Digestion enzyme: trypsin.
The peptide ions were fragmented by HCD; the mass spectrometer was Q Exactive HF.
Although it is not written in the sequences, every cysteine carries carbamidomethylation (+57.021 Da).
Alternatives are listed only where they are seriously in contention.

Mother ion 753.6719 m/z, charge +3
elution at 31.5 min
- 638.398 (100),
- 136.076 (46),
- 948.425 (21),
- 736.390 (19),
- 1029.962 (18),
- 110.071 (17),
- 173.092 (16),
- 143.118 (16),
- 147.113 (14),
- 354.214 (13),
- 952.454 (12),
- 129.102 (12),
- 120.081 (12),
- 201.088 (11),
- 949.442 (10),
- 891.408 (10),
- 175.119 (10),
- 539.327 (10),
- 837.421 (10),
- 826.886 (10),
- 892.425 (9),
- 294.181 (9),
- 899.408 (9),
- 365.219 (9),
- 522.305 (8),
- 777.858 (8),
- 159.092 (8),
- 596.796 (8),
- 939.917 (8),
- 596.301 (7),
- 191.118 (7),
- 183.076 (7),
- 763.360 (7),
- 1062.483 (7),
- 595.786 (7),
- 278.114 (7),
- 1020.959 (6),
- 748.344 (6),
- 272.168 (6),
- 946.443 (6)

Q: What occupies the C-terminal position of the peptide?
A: Lysine, symbol K.

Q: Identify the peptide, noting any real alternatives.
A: {"EAYNEVRDDNTDTNWAAFK": "confident"}

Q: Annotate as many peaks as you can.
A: 120.08 F immonium | 129.10 y1-18 | 136.08 Y immonium | 147.11 y1 | 159.09 W immonium | 173.09 a2 | 183.08 b2-18 | 201.09 b2 | 278.11 int YN | 294.18 y2 | 365.22 y3 | 826.89 y14(2+) | 837.42 y7 | 891.41 y15(2+) | 939.92 y16-17(2+) | 948.43 y16(2+) | 952.45 y8 | 1020.96 y17-18(2+) | 1029.96 y17(2+)